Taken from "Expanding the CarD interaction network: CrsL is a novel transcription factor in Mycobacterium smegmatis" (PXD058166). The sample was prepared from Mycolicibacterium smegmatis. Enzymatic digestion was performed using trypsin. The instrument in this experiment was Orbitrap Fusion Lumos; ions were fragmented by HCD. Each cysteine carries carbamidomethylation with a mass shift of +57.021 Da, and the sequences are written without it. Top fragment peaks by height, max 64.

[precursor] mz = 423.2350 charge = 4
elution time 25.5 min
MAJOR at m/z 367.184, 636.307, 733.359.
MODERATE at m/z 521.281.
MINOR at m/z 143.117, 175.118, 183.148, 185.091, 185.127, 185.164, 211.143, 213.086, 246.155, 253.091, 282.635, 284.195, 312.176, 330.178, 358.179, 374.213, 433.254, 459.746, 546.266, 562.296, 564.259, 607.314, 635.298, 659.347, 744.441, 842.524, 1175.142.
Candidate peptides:
1. LRYEPIALVAHDHR (prob. 90%)
Modified residues: none; Chemical formula: C76H120N24O20; Precursor mass error: -0.1 ppm; Bonds covered: 8 of 13; From protein: Pre-mycofactocin glycosyltransferase (mftF, A0QSC1); Protein positions: 271-284; Neutral mass: 1688.911 Da
Peak labels: y1 at 175.118 | y4²⁺ at 282.635 | y2 at 312.176 | b5²⁺ at 330.178 | b3 at 433.254 | y8²⁺ at 459.746 | b4 at 562.296 | y4 at 564.259 | y5 at 635.298 | b5 at 659.347